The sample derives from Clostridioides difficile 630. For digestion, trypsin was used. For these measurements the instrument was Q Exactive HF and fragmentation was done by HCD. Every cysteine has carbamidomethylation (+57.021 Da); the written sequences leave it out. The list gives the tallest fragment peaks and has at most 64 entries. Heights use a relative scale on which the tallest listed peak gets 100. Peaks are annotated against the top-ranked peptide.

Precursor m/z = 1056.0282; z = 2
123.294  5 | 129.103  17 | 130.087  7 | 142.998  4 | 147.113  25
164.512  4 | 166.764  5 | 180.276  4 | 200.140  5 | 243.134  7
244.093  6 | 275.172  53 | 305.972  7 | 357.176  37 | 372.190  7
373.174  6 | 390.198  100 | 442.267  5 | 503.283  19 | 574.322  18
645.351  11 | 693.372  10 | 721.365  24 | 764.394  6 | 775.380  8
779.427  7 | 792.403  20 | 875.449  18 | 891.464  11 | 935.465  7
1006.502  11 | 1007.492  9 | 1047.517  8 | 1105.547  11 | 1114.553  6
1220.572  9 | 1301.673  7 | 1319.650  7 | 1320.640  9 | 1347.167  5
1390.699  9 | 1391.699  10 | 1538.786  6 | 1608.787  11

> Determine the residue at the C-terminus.
Residue: lysine (K).

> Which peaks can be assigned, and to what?
147.11  y1 +K
275.17  y3 +GA
390.20  y4 +N[+0.9840]
503.28  y5 +I
574.32  y6 +A
645.35  y7 +A
875.45  y9 +TE
1105.55  y11 +MV
1220.57  y12 +D
1319.65  y13 +V
1390.70  y14 +A
243.13  b2 +IE
357.18  b3 +N
721.37  b6 +INH
792.40  b7 +A
891.46  b8 +V
1006.50  b9 +D
1608.79  b15
129.10  y1-H2O
130.09  y1-NH3
200.14  y2-H2O
372.19  y4-H2O
373.17  y4-NH3
775.38  b7-NH3
1320.64  b12-NH3
693.37  a6
1047.52  parent-NH3^2
244.09  internal EN
1391.70  y14 isotope

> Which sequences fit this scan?
IENINHAVDMVTEAAIN[+0.9840]GAK (confidence 99%)

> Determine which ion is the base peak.
What appears at m/z 390.198 is y4, namely the last 4 residues (NGAK), charge 1+.

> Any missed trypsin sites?
None were missed.

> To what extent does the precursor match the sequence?
The calculated value is m/z 1056.0255, and the resulting error is +2.5 ppm.